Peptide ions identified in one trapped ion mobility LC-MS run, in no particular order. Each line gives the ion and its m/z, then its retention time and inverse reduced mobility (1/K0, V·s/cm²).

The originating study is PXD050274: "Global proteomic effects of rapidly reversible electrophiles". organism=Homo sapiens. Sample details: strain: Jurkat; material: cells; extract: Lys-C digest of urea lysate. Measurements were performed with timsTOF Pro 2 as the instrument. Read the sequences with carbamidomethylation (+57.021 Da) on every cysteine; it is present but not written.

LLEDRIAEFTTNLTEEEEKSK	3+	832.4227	38.4	1.030
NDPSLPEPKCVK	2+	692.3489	22.1	0.950
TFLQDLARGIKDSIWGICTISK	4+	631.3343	51.9	0.842
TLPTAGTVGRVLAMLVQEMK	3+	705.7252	55.4	0.958
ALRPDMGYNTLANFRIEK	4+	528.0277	34.6	0.839
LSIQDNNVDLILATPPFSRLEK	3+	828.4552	44.9	1.051
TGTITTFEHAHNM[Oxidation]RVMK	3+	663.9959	20.4	0.888
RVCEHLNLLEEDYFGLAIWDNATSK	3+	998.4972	45.4	1.037
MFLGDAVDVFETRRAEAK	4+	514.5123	37.3	0.757
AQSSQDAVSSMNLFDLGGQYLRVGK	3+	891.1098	44.2	1.010
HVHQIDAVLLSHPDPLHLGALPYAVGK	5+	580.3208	37.9	0.928
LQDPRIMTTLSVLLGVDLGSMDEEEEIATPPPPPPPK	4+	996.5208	54.9	1.154
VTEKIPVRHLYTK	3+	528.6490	20.2	0.843
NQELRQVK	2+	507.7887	13.8	0.810
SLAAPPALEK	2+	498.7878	32.3	0.808
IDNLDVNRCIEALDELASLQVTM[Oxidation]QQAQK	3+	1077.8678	46.4	1.122
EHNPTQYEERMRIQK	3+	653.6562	19.9	0.849
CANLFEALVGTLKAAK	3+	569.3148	48.4	0.874
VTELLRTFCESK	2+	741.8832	30.3	1.011
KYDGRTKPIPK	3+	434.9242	12.6	0.740
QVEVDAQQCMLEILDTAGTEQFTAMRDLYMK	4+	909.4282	54.1	1.042
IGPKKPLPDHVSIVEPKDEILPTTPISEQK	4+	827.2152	31.0	1.063
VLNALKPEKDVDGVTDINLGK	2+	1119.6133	31.0	1.248
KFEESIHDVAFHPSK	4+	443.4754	24.3	0.763
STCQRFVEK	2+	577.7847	15.7	0.855
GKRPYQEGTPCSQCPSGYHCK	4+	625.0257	16.2	0.859
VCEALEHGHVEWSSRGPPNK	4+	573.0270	22.6	0.845
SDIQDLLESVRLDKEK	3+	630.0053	38.7	0.855
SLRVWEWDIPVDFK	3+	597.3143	45.9	0.807
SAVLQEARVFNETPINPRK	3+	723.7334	29.9	0.931
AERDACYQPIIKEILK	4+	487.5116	34.4	0.776
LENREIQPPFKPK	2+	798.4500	23.6	1.029
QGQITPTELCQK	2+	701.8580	24.5	0.961
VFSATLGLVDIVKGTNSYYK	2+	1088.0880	42.5	1.257
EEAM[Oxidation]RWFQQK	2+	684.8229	23.9	0.948
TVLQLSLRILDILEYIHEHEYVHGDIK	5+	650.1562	52.3	0.869
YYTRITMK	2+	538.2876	21.9	0.858
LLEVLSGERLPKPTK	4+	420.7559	30.1	0.741
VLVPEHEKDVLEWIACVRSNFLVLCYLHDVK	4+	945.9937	51.5	1.101
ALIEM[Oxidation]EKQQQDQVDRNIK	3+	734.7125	21.8	0.937
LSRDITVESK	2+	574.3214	18.7	0.866
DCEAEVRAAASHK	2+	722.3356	18.4	0.990
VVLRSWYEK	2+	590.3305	26.6	0.923
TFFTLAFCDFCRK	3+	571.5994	42.8	0.808
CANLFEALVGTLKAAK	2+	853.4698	48.4	1.126
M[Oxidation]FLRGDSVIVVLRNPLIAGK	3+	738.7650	40.3	0.995
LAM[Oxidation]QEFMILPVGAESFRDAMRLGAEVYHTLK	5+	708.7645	52.3	0.918
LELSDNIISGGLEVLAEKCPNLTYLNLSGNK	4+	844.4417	51.0	1.033
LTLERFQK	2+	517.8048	24.1	0.862
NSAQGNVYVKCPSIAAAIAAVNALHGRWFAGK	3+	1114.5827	45.6	1.259
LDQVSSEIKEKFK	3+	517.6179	25.3	0.778
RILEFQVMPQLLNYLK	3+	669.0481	48.2	0.930
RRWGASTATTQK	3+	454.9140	13.5	0.714
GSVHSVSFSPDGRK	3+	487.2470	19.1	0.767
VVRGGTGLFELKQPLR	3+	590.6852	29.9	0.876
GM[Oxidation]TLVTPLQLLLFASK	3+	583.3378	55.8	0.864
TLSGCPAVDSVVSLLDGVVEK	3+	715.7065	54.3	0.953
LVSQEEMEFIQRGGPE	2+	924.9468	34.2	1.073
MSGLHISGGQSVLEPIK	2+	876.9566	32.4	1.071
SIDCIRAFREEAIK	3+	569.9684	28.2	0.843
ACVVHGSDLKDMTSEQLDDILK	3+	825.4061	36.3	1.017
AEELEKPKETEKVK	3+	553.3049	14.9	0.825
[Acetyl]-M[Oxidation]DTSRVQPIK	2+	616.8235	20.8	0.909
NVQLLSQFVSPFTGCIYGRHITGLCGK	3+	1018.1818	43.9	0.982
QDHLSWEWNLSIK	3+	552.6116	38.9	0.771
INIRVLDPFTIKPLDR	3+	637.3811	37.1	0.899